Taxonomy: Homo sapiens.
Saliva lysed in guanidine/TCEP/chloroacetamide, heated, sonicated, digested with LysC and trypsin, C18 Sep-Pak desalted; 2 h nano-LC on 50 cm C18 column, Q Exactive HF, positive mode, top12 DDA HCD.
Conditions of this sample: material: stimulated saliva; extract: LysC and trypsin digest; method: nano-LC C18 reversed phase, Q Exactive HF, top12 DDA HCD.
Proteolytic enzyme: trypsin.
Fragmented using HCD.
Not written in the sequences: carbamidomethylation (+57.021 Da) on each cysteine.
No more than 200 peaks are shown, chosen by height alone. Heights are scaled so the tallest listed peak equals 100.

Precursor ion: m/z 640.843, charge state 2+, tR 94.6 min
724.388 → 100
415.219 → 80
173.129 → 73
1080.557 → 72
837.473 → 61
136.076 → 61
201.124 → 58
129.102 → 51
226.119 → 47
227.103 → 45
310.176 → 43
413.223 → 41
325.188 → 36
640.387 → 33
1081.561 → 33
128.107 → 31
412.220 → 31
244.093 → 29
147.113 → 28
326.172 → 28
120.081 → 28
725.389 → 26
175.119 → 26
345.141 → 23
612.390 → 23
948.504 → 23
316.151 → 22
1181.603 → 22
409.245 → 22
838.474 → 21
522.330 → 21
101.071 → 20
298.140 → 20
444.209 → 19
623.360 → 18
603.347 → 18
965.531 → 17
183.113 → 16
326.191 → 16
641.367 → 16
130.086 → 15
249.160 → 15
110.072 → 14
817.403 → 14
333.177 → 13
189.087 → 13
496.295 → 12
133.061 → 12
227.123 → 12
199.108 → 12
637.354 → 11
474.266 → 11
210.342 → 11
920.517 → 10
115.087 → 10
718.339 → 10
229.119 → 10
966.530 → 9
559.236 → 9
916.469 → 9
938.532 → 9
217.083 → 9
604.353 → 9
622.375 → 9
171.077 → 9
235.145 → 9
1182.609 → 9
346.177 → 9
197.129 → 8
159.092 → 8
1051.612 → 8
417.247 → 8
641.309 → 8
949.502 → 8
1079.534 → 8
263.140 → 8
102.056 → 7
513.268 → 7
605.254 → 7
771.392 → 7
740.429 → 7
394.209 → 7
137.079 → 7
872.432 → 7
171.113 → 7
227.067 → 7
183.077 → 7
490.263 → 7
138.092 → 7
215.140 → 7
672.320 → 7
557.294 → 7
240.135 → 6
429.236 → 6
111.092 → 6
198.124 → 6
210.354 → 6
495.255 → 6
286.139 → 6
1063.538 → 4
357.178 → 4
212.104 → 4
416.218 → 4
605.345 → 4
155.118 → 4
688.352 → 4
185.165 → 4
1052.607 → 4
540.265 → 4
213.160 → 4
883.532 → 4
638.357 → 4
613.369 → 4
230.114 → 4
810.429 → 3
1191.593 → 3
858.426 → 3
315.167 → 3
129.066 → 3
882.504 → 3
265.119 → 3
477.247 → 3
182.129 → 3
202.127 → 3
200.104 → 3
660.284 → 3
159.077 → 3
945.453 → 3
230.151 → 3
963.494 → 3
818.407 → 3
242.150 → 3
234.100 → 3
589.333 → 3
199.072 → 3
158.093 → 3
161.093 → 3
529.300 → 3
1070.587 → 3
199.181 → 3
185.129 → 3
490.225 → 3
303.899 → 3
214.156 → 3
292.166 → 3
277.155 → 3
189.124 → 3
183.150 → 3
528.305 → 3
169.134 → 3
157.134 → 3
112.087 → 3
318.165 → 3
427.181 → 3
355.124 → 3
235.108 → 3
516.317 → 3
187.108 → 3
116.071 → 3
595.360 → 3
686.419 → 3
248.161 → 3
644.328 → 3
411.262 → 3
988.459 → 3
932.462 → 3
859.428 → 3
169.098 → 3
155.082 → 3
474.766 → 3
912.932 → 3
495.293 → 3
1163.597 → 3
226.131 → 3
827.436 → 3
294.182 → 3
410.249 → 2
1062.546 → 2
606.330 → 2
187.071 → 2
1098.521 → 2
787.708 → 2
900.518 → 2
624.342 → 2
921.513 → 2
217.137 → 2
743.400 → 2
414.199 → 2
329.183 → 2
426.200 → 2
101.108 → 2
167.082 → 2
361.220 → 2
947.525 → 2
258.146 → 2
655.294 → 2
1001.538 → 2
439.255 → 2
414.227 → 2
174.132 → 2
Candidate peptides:
1. VTDQISDIVYK, probability 0.99
Mods: none
Calculated mass: 1279.6660 Da
From protein: Nebulin (NEB, P20929)
Residues: 6536-6546
Protein's organism: Homo sapiens
Measured neutral mass: 1279.671 Da
Order not shown by the fragments: none
Assignments: {"147.113": "y1", "310.176": "y2", "409.245": "y3", "522.330": "y4", "637.354": "y5", "724.388": "y6", "837.473": "y7", "965.531": "y8", "1080.557": "y9", "1181.603": "y10", "201.124": "b2", "316.151": "b3", "444.209": "b4", "557.294": "b5", "644.328": "b6", "872.432": "b8", "129.102": "y1-18", "130.086": "y1-17", "292.166": "y2-18", "947.525": "y8-18", "948.504": "y8-17", "474.266": "y8-18^2", "1062.546": "y9-18", "1063.538": "y9-17", "1163.597": "y10-18", "183.113": "b2-18", "298.140": "b3-18", "426.200": "b4-18", "427.181": "b4-17", "540.265": "b5-17", "173.129": "a2", "416.218": "a4", "529.300": "a5", "185.165": "int(IV-28)", "189.087": "int(TD-28)", "199.072": "int(TD-18)", "213.160": "int(IV)", "214.156": "int(QI-28)", "217.083": "int(TD)", "229.119": "int(DI)", "235.145": "int(VY-28)", "242.150": "int(QI)", "244.093": "int(DQ)", "263.140": "int(VY)", "329.183": "int(QIS)", "345.141": "int(TDQ)", "357.178": "int(DQI)", "415.219": "int(SDIV)", "429.236": "int(ISDI)", "101.071": "Q immonium", "101.108": "K immonium", "136.076": "Y immonium", "137.079": "Y immonium 13C", "174.132": "a2 13C", "202.127": "b2 13C", "410.249": "y3 13C", "474.766": "y8-18^2 13C", "638.357": "y5 13C", "725.389": "y6 13C", "838.474": "y7 13C", "949.502": "y8-17 13C", "966.530": "y8 13C", "1081.561": "y9 13C", "1182.609": "y10 13C"}